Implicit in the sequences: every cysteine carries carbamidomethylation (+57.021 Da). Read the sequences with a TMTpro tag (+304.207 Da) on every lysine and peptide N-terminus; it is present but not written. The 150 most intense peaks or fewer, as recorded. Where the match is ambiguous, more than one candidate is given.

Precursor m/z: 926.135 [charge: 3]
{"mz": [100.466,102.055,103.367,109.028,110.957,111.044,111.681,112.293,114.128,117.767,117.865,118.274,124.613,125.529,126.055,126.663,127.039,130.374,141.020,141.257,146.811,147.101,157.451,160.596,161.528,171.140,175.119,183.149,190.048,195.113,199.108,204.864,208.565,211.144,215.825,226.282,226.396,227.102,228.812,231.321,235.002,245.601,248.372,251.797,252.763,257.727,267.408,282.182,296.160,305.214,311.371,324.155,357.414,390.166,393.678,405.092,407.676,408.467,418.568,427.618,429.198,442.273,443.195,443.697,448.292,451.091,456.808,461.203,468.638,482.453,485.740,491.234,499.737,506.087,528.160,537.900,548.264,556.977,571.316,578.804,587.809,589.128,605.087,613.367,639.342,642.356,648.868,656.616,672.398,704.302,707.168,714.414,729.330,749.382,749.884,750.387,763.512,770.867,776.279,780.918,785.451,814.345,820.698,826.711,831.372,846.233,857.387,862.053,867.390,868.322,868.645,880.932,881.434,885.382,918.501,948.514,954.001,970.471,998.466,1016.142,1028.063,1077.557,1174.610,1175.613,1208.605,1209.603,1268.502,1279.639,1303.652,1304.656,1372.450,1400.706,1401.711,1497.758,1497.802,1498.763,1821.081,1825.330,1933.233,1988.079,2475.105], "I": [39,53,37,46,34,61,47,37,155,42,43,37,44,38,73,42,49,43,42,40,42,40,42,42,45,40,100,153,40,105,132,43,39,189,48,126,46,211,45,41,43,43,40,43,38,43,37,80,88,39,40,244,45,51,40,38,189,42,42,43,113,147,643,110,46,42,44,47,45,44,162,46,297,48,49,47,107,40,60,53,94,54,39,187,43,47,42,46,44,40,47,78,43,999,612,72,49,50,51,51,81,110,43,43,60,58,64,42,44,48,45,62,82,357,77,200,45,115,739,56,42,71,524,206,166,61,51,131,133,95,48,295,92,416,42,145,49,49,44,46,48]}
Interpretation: HEY[+79.9663]ALPLAPPEPEYATPIVER (confident)
Mods: phosphorylation on Y3
Monoisotopic mass: 2775.3845 Da
Cleavages seen: 17 of 20
From protein: Discoidin, CUB and LCCL domain-containing protein 1 (DCBLD1, Q8N8Z6)
Location: 587-607
Taxon: Homo sapiens
Explained peaks:
y13^2: 749.382
b5: 998.466
b4^2: 443.195
y13^2 13C: 749.884
y10: 1174.610
y13: 1497.758
b4: 885.382
b5^2: 499.737
y12: 1400.706
int. PPE: 324.155
int. PE: 227.102
y10 13C: 1175.613
y8: 948.514
b3^2: 407.676
int. LP: 211.144
y5: 613.367
b7: 1208.605
int. LP-CO: 183.149
b1: 442.273
y13 13C: 1498.763
y11: 1303.652
int. TP: 199.108
b8: 1279.639
a5: 970.471
b4^2 13C: 443.697
b3: 814.345
b6^2: 548.264
int. PP: 195.113
y1: 175.119
y11 13C: 1304.656
y10^2: 587.809
y12 13C: 1401.711
y7: 785.451
int. ALP: 282.182
y6: 714.414
y13^2 13C2: 750.387
y9: 1077.557
a4: 857.387
b7 13C: 1209.603
b2: 571.316
imm E: 102.055
y10-H2O^2: 578.804
int. PEY: 390.166
int. PEYA: 461.203
tag ion: 305.214

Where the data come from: The sample is from Homo sapiens. Tyrosine phosphoproteome profiling of tyrosine kinase-driven non-small cell lung cancer cell lines that are tolerant or sensitive to genotype-matched kinase inhibitors (MET, ALK, EGFR), comparing basal and inhibitor-treated phosphotyrosine signaling. Each run is one TMTpro multiplex combining several cell lines and treatment conditions for one driver kinase. Sample details: material: cultured cancer cells; medium: RPMI-1640 with 10% FBS; extract: phosphotyrosine peptide immunoprecipitation then Fe-NTA enrichment. Peptides were generated by digestion with trypsin. Spectra were recorded on Orbitrap Exploris 480 using HCD fragmentation.